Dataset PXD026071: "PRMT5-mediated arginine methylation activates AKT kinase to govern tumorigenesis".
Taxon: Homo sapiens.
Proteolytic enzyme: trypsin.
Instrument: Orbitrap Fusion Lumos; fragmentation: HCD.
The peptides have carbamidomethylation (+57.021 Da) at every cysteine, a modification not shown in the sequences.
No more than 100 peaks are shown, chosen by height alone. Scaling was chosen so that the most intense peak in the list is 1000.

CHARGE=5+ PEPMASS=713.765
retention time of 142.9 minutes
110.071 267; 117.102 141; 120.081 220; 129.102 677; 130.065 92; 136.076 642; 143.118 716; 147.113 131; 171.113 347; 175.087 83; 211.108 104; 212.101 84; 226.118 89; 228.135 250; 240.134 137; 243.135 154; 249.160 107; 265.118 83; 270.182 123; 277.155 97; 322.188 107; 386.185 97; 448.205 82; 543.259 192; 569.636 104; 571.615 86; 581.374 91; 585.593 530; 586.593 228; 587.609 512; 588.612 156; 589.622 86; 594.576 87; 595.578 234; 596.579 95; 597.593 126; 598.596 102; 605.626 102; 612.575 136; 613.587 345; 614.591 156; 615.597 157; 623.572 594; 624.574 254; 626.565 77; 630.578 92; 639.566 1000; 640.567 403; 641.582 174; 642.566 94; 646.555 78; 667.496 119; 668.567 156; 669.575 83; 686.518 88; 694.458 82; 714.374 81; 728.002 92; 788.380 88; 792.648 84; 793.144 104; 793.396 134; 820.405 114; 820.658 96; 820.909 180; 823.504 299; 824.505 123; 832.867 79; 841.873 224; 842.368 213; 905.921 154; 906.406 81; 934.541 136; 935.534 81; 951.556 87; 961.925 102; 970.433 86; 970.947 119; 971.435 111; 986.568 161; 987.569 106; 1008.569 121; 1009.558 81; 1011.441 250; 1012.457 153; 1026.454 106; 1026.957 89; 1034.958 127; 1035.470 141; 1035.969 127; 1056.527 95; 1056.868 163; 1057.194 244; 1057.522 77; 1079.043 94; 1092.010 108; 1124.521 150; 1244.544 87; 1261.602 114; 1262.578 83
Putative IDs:
1) GLVQPTRLLLEYLEEKYEEHLYERDEGDK	0.99
Chemical formula: C159H246N40O53; Calculated mass: 3563.7784 Da; Explained intensity: 33%; From protein: Glutathione S-transferase class-mu 26 kDa isozyme (P08515); Protein positions: 12-40; Taxon: Schistosoma japonicum; Residues whose order the peaks leave open: G1-L2, P5-Y12, Y17-E19, Y22-D25, E26-D28
Identified fragments: 143.118 (a2), 129.102 (y1-H2O), 136.076 (imm(Y)), 171.113 (b2), 110.071 (imm(H)), 1011.441 (y8), 1057.194 (y25+++ 13C2), 841.873 (y13++), 842.368 (y13++ 13C), 543.259 (int(EHLY)), 1056.868 (y25+++ 13C), 905.921 (y14++), 1124.521 (y9), 147.113 (y1), 1034.958 (y16++), 270.182 (b3), 1261.602 (y10), 1026.454 (y16-NH3++), 961.925 (y15-NH3++), 1056.527 (y25+++), 728.002 (y17+++), 1026.957 (y16-NH3++ 13C), 1244.544 (y10-NH3), 970.433 (y15++), 694.458 (int(PTRLLL)), 448.205 (y4), 832.867 (y13-H2O++), 1057.522 (y25+++ 13C3)